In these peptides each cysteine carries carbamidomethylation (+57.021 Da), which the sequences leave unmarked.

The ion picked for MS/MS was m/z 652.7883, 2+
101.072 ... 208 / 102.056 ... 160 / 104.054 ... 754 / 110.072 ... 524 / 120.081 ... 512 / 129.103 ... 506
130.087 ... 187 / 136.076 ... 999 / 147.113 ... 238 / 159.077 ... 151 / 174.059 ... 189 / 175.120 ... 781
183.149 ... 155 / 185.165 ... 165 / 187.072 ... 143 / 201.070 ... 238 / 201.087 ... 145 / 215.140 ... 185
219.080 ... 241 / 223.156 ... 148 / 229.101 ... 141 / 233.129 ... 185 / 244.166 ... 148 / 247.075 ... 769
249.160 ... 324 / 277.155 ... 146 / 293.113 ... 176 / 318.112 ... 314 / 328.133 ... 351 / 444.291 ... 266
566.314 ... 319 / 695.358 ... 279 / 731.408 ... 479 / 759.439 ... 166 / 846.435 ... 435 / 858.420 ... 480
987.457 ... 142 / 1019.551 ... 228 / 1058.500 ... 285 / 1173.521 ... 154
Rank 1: MDAEYEMFLR
Certainty: 99%
Precursor mass error: +3.3 ppm | Bond coverage: 7 of 9 | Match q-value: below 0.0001 | Protein: 60S ribosomal export protein NMD3 (NCU08663, Q7S8P0) | Species: Neurospora crassa | Residues whose order the peaks leave open: M7-L9
Peak annotations:
101.072 ... 208 (?) / 102.056 ... 160 (immonium E) / 104.054 ... 754 (immonium M) / 110.072 ... 524 (?) / 120.081 ... 512 (immonium F) / 129.103 ... 506 (?)
130.087 ... 187 (?) / 136.076 ... 999 (immonium Y) / 147.113 ... 238 (?) / 159.077 ... 151 (int(DA-CO)) / 174.059 ... 189 (?) / 175.120 ... 781 (y1)
183.149 ... 155 (?) / 185.165 ... 165 (?) / 187.072 ... 143 (int(DA)) / 201.070 ... 238 (?) / 201.087 ... 145 (int(AE)) / 215.140 ... 185 (?)
219.080 ... 241 (a2) / 223.156 ... 148 (?) / 229.101 ... 141 (?) / 233.129 ... 185 (?) / 244.166 ... 148 (?) / 247.075 ... 769 (b2)
249.160 ... 324 (?) / 277.155 ... 146 (?) / 293.113 ... 176 (int(EY)) / 318.112 ... 314 (b3) / 328.133 ... 351 (?) / 444.291 ... 266 (?)
566.314 ... 319 (y4) / 695.358 ... 279 (y5) / 731.408 ... 479 (?) / 759.439 ... 166 (?) / 846.435 ... 435 (?) / 858.420 ... 480 (y6)
987.457 ... 142 (y7) / 1019.551 ... 228 (?) / 1058.500 ... 285 (y8) / 1173.521 ... 154 (y9)

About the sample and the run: Organism(s): Neurospora crassa. Digestion: trypsin. These spectra were measured on Q Exactive.